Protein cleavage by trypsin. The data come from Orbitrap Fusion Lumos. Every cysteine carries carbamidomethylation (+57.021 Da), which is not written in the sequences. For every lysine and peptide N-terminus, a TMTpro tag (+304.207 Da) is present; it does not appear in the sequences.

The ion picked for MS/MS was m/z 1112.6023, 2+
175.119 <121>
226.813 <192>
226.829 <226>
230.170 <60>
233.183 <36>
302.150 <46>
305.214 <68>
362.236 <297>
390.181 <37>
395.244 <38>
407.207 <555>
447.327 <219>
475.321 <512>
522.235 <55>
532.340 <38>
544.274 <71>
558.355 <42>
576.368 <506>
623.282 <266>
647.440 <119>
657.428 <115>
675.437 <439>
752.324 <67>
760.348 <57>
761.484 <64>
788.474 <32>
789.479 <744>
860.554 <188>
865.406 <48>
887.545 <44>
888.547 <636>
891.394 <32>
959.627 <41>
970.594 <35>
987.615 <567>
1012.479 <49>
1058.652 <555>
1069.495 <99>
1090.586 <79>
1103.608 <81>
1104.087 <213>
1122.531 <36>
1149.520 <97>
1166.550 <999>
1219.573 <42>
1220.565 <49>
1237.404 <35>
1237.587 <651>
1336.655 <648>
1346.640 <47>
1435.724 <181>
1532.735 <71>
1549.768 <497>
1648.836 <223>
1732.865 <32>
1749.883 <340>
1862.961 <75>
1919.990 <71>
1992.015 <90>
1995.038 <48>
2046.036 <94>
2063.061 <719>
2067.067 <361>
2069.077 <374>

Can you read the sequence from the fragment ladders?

The precursor is at m/z 1112.6023, its charge is 2+, and its neutral mass is 2223.190 Da.

y series | from C-terminus | start H2O + H+ (19.018):
y1 175.119: +156.101 = R
y3 407.207: +232.088 = a gap (could be M + T, in either order)
y4 522.235: +115.028 = D
y5 623.282: +101.047 = T
y6 752.324: +129.042 = E
y7 865.406: +113.082 = L/I
y8 1012.479: +147.073 = F
y9 1069.495: +57.016 = G
y10 1166.550: +97.055 = P
y11 1237.587: +71.037 = A
y12 1336.655: +99.068 = V
y13 1435.724: +99.069 = V
y14 1549.768: +114.044 = N
y15 1648.836: +99.068 = V
y16 1749.883: +101.047 = T
y17 1862.961: +113.078 = L/I
What is left from the last y ion to MH+: 361.24 = G with the terminal +304.21

b-ion ladder, read starting at the N-terminus, from a single proton (1.007):
b1 362.236: +361.229 = G with the terminal +304.21
b2 475.321: +113.085 = L/I
b3 576.368: +101.047 = T
b4 675.437: +99.069 = V
b5 789.479: +114.042 = N
b6 888.547: +99.068 = V
b7 987.615: +99.068 = V
b8 1058.652: +71.037 = A

That gives GLTVNVVAPGFLETD[232.088 Da]R; these steps do not settle the rest. Each L may be isoleucine.

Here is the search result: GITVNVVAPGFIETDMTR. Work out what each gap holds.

232.088 = MT (calculated 232.088)
Total: 2223.189 Da calculated, 2223.190 Da from the precursor.

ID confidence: 99%
Ion assignments: y1 (175.12), int(PGF) (302.15), whole tag (305.21), b1 (362.24), y3-NH3 (390.18), y3 (407.21), a2 (447.33), b2 (475.32), y4 (522.24), int(PGFIE) (544.27), b3-H2O (558.36), b3 (576.37), y5 (623.28), a4 (647.44), b4-H2O (657.43), b4 (675.44), y6 (752.32), a5 (761.48), b5 (789.48), a6 (860.55), y7 (865.41), b6 (888.55), a7 (959.63), b7-NH3 (970.59), b7 (987.62), y8 (1012.48), b8 (1058.65), y9 (1069.50), precursor-NH3++ (1104.09), y10-NH3 (1149.52), y10 (1166.55), y11-H2O (1219.57), y11-NH3 (1220.57), y11 (1237.59), y12 (1336.66), y13 (1435.72), y14-NH3 (1532.74), y14 (1549.77), y15 (1648.84), y16-NH3 (1732.87), y16 (1749.88), y17 (1862.96)